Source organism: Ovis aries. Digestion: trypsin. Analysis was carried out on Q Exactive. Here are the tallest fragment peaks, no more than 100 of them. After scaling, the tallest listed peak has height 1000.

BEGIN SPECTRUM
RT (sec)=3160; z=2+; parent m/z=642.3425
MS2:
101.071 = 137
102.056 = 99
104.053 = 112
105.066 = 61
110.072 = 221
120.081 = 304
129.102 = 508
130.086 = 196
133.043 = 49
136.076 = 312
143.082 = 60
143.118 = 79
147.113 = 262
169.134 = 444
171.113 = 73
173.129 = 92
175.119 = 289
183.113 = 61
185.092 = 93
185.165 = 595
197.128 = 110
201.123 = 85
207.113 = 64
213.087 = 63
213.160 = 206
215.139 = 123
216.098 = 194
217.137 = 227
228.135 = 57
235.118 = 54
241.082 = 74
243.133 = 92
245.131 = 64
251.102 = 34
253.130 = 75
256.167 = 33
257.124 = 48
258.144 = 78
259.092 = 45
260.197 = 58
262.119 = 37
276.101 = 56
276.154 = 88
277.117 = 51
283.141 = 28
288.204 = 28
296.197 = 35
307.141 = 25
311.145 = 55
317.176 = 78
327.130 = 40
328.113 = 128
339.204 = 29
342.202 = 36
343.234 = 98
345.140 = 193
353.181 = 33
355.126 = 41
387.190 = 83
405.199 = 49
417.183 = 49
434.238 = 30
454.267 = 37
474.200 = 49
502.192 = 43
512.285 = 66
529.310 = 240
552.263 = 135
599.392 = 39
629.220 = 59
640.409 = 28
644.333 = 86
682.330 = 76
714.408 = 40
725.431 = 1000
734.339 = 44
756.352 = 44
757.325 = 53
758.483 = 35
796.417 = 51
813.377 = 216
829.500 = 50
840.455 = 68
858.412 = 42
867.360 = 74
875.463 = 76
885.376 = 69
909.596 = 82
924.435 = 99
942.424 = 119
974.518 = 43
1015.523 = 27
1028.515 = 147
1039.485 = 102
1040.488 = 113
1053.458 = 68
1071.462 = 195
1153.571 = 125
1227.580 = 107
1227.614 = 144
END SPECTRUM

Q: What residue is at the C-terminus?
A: Arginine, i.e. R.

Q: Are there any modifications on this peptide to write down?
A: Modifications to report: none.

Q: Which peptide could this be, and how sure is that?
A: AALGMDPVPGSIR
Est. probability: 0.99

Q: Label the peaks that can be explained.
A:
y(7)	725.431
y(1)	175.119
y(5)	529.310
y(10)	1028.515
imm(M)	104.053
y(8)	840.455
y(5)-NH3	512.285
b(2)	143.082
b(3)	256.167
y(2)	288.204

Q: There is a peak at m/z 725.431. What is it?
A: The signal at m/z 725.431 corresponds to y(7), namely the last 7 residues (PVPGSIR), charge 1+.

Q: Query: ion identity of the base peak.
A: m/z 725.431 = y(7); the last 7 residues (PVPGSIR), charge 1+.

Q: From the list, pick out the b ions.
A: b2 and b3.

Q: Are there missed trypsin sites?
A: There are none.